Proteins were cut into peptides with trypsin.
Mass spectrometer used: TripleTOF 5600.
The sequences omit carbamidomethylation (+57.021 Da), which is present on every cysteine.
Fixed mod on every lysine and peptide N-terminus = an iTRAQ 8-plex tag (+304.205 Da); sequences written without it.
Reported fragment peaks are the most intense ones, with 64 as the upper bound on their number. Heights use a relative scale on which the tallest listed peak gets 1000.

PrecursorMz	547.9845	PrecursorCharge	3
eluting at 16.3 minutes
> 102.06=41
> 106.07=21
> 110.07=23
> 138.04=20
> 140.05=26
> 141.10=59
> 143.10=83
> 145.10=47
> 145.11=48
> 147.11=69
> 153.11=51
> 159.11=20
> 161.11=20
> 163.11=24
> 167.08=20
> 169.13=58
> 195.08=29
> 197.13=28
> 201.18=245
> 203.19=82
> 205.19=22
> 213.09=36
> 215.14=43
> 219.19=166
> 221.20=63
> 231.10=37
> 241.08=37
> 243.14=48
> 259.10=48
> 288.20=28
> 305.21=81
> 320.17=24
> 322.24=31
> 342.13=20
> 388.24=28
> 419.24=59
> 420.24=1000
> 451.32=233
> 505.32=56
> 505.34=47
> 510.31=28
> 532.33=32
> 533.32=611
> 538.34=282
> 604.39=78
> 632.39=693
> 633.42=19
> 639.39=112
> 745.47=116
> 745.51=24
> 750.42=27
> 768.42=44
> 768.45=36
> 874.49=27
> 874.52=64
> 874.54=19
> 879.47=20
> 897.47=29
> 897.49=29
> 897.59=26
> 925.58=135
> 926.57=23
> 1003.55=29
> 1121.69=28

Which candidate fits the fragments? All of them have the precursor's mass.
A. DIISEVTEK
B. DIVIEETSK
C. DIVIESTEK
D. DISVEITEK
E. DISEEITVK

The answer is DIVIEETSK, option B.

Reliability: almost certain
Annotated peaks: 420.24 = b1; 632.39 = b3; 533.32 = b2; 538.34 = y2; 451.32 = y1; 745.47 = b4; 639.39 = y3; 305.21 = tag ion; 604.39 = a3; 874.52 = b5; 505.34 = a2; 102.06 = imm. E; 768.45 = y4; 897.49 = y5; 1003.55 = b6; 750.42 = y4-H2O; 879.47 = y5-H2O